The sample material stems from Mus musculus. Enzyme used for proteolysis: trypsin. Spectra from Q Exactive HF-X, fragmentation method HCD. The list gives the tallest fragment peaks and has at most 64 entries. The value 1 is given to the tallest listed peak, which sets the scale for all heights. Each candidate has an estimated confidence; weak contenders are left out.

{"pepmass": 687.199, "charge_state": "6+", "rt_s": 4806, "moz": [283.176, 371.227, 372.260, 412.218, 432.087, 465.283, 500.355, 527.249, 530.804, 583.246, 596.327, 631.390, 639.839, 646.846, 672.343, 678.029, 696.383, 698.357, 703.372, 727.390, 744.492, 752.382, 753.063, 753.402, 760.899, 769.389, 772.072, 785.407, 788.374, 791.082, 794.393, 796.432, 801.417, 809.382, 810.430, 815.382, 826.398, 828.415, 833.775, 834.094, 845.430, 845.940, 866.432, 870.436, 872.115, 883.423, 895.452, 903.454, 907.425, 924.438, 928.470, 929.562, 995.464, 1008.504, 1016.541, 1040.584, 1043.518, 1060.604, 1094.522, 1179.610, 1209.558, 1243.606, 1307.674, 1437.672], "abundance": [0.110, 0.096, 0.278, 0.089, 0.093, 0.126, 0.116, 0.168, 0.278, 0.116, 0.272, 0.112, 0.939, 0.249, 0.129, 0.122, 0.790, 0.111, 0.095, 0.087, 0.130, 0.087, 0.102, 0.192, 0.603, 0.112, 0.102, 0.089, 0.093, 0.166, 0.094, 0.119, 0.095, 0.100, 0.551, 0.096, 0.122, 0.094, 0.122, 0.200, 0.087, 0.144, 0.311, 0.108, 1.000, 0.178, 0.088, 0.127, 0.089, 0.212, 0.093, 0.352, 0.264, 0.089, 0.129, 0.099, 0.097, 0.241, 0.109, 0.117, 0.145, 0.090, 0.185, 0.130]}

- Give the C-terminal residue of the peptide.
  Lysine, written K.

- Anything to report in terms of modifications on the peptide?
  No, there is none to report.

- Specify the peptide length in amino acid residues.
  The peptide is 37 residues long.

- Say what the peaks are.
  b3 371.227, y3 372.260, y8++ 465.283, y4 500.355, y9++ 530.804, int PQGGQD 583.246, y10++ 596.327, y5 631.390, y11++ 639.839, b11++ 646.846, b18+++ 678.029, y12++ 696.383, b6 727.390, y6 744.492, b13-NH3++ 752.382, b20+++ 753.063, b20+++ iso1 753.402, b13++ 760.899, b21+++ 772.072, b22+++ 791.082, b14-H2O++ 801.417, b14++ 810.430, b23+++ 833.775, b15++ 845.940, b24+++ 872.115, y8 929.562, b18++ 1016.541, b9 1040.584, y9 1060.604, b24++ 1307.674

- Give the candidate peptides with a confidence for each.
  KEIIQDVTLHDLDVANARPQGGQDILSMMGQLMKPKK
Confidence: 0.99

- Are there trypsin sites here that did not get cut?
  2, namely after K1 and K36.

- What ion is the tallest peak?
  m/z 872.115: b24+++, the first 24 residues (KEIIQDVTLHDLDVANARPQGGQD), charge 3+.

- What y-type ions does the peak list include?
  y3, y4, y5, y6, y8, y9, y10, y11 and y12.

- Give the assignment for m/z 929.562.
  The peak at m/z 929.562 is assigned to y8, which represents the last 8 residues (GQLMKPKK), charge 1+.